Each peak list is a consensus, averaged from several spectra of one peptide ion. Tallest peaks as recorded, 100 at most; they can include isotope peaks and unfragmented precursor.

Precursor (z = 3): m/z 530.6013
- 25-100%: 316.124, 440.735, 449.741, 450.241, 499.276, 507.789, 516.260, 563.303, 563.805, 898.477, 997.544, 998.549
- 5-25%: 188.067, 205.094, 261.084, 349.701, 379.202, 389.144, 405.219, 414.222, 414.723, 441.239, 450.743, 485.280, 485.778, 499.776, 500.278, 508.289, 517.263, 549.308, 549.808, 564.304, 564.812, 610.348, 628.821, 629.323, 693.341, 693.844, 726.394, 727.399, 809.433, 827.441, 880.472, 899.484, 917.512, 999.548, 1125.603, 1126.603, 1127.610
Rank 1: AHAVHPITAVQMEW, probability 99%
Modifications: none | Formula: C72H108N20O19S | Monoisotopic mass: 1588.7820 Da | Stretches of unproven order: A1-V4, P6-I7
Peaks accounted for: 205.094 y1, 261.084 int. ME, 316.124 y2-H2O, 379.202 b4, 389.144 int. QME, 405.219 b8-H2O(2+), 414.222 b8(2+), 414.723 b8(2+) iso1, 440.735 b9-H2O(2+), 441.239 b9-H2O(2+) iso1, 449.741 b9(2+), 450.241 b9(2+) iso1, 450.743 b9(2+) iso2, 499.276 b10(2+), 499.776 b10(2+) iso1, 500.278 b10(2+) iso2, 516.260 b5, 517.263 b5 iso1, 563.303 b11(2+), 563.805 b11(2+) iso1, 564.304 b11(2+) iso2, 564.812 b11(2+) iso3, 610.348 int. PITAVQ, 628.821 b12(2+), 629.323 b12(2+) iso1, 693.341 b13(2+), 693.844 b13(2+) iso1, 726.394 b7, 727.399 b7 iso1, 809.433 b8-H2O, 827.441 b8, 880.472 b9-H2O, 898.477 b9, 899.484 b9 iso1, 997.544 b10, 998.549 b10 iso1, 999.548 b10 iso2, 1125.603 b11, 1126.603 b11 iso1, 1127.610 b11 iso2

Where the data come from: Organism(s): Zea mays. Precursor fragmentation: CID.